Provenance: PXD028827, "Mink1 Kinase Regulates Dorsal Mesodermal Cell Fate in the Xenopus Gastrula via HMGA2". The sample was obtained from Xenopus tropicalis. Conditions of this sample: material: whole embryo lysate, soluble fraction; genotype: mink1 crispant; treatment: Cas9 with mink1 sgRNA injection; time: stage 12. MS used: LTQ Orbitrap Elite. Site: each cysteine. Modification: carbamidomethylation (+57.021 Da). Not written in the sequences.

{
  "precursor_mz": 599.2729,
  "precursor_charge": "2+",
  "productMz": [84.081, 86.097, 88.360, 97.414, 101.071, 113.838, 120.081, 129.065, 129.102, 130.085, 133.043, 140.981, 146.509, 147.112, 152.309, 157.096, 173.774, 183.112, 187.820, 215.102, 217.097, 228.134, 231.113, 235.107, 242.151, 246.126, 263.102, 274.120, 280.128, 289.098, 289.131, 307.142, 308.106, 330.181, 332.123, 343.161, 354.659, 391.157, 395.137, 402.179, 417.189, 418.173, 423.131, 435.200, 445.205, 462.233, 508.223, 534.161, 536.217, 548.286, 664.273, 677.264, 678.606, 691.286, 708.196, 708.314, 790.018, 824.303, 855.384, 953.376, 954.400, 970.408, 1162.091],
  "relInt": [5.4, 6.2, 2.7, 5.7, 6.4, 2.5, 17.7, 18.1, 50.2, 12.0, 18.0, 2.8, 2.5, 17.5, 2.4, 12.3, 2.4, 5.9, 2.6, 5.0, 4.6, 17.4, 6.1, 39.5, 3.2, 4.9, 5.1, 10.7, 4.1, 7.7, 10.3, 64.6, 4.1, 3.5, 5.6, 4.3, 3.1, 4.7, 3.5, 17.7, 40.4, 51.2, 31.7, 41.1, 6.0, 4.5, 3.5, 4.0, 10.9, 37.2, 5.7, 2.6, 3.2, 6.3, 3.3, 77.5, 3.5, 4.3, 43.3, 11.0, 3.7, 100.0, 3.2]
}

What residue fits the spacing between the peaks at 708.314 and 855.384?
Here the gap is 147.070, a match for phenylalanine (F) with its residue mass of 147.068.

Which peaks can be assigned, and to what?
y(1)+ +K = 147.112; y(2)+ +C = 307.142; y(3)+ +Q = 435.200; y(4)+ +I = 548.286; y(5)+ +C = 708.314; y(5)++ = 354.659; y(6)+ +F = 855.384; y(7)+ +N(deam) = 970.408; b(2)+ +AG = 129.065; b(3)+ +V = 228.134; b(4)+ +N(deam) = 343.161; y(1)-H2O+ = 129.102; y(1)-NH3+ = 130.085; y(2)-H2O+ = 289.131; y(3)-H2O+ = 417.189; y(3)-NH3+ = 418.173; y(5)-NH3+ = 691.286; y(7)-NH3+ = 953.376; a(2)+ = 101.071; internal-GV = 157.096; internal-VN(deam) = 215.102; internal-N(deam)F-CO = 235.107; internal-IQ = 242.151; internal-CI-CO = 246.126; internal-N(deam)F = 263.102; internal-CI = 274.120; internal-QC = 289.098; internal-FC = 308.106; internal-CIQ = 402.179; internal-N(deam)FC = 423.131; internal-N(deam)FCI = 536.217; imm(K-NH3) = 84.081; imm(L/I) = 86.097; imm(F) = 120.081; imm(C(cam)) = 133.043

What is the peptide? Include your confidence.
  AGVN(deam)FCIQCK	confident

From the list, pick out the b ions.
b2, b3 and b4.

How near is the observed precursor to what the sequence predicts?
The expected m/z is 599.2732, making the error -0.5 ppm.

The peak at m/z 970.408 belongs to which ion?
m/z 970.408, ion y(7)+, the last 7 residues (NFCIQCK), charge 1+.

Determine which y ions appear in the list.
y1, y2, y3, y4, y5, y6 and y7.